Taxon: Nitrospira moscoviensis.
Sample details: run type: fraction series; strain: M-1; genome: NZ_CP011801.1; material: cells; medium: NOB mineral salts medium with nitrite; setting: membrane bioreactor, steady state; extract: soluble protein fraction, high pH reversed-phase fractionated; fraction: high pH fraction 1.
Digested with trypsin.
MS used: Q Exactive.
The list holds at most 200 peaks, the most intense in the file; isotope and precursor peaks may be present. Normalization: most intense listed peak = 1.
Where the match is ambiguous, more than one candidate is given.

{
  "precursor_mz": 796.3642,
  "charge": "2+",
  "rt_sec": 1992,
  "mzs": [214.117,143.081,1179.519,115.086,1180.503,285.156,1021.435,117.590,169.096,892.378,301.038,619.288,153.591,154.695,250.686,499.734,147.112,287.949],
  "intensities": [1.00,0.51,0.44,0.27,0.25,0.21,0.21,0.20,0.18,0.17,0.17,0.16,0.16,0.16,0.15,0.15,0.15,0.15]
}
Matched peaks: 214.117 is b3, 143.081 is b2, 1179.519 is y10, 115.086 is a2, 285.156 is b4, 1021.435 is y8, 147.112 is y1
Possible sequences:
1) AAAAQSAEEQDELMK (90%)
Modifications: none
Formula: C64H106N18O27S
Theoretical neutral mass: 1590.7196 Da
Precursor mass error: -3.6 ppm
Matched intensity: 59%
Cleavages seen: 6 of 14
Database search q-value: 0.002
From protein: Putative transmembrane signal transduction receptor and sigma-54 dependent response regulator (NITMOv2_0792, A0A0K2G9E2)
Organism: Nitrospira moscoviensis